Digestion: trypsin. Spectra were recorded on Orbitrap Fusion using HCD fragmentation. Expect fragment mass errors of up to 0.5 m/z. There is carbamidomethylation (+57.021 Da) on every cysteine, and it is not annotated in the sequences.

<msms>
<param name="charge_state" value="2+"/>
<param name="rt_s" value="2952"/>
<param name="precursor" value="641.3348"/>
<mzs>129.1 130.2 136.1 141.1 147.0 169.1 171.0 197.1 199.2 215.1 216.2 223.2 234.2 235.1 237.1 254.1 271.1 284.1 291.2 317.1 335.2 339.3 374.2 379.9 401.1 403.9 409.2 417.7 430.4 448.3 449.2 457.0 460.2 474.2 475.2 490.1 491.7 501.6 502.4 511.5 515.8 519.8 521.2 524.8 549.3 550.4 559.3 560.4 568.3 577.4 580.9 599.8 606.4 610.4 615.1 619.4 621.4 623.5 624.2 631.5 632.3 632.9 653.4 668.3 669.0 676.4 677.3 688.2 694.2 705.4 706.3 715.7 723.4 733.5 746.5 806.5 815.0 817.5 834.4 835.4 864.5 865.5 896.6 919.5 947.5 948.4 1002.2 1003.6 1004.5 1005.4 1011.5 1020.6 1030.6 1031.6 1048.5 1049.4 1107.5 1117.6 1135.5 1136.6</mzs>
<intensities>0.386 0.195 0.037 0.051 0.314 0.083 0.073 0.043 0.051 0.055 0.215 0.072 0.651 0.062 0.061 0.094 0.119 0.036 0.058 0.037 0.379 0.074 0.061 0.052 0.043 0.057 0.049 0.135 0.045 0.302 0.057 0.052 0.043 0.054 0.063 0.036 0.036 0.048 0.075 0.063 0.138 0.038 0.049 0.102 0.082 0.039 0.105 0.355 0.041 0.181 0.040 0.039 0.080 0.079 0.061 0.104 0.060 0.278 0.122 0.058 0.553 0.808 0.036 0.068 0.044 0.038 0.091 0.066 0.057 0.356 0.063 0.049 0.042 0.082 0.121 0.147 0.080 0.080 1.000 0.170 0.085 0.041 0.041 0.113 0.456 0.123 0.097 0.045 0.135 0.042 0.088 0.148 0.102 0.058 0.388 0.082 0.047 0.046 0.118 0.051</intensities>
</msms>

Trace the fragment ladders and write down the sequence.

Precursor neutral mass is 1280.655 Da (m/z 641.3348, charge state 2+).

The y ladder begins at 19.018 (water plus a proton) and is read from the C-terminus:
y1 147.0: +128.0 = K/Q
y2 234.2: +87.2 = S
y3 335.2: +101.0 = T
y4 448.3: +113.1 = L/I
y5 577.4: +129.1 = E
y6 676.4: +99.0 = V
y7 733.5: +57.1 = G
y8 864.5: +131.0 = M
y9 1011.5: +147.0 = F
From: last y ion; to: whole peptide (MH+); difference: 270.2 = a gap, perhaps N + R

b ladder, starting at 1.007 for a proton, read from the N-terminus:
b2 271.1: +270.1 = a gap, perhaps N + R
b4 549.3: +278.2 = a gap, perhaps D + Y, or F + M, or M + M(+15.99)
b5 606.4: +57.1 = G
b6 705.4: +99.0 = V
b7 834.4: +129.0 = E
b8 947.5: +113.1 = L/I
b9 1048.5: +101.0 = T
b10 1135.5: +87.0 = S
Final b -> MH+ less water: 128.2 = K/Q

These steps get as far as <270.1>FMGVELTS(K/Q), leaving the gaps open. I and L are not distinguished.

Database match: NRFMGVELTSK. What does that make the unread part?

The gap of 270.1 is NR, calculated 270.144.
The peptide's calculated mass is 1280.655 Da.

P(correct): 0.99
Labelled peaks: b7 at 834.4, y2 at 234.2, precursor-H2O 2+ at 632.3, b8 at 947.5, b9 at 1048.5, y1-H2O at 129.1, y3 at 335.2, b6 at 705.4, y1 at 147.0, y4 at 448.3, y2-H2O at 216.2, y5 at 577.4, b7 isotope at 835.4, a9 at 1020.6, b7 2+ at 417.7, b8 isotope at 948.4, b2 at 271.1, b10 at 1135.5, a8 at 919.5, y5-H2O at 559.3, b9-H2O at 1030.6, b9 2+ at 524.8, b2-NH3 at 254.1, y9 at 1011.5, y8 at 864.5, y7 at 733.5, b9 isotope at 1049.4, b4 at 549.3, b5 at 606.4, b7-NH3 at 817.5, b6 isotope at 706.3, y4 isotope at 449.2, b10 isotope at 1136.6, b10-H2O at 1117.6, b3-NH3 at 401.1, y8 isotope at 865.5, b4 isotope at 550.4, y6 at 676.4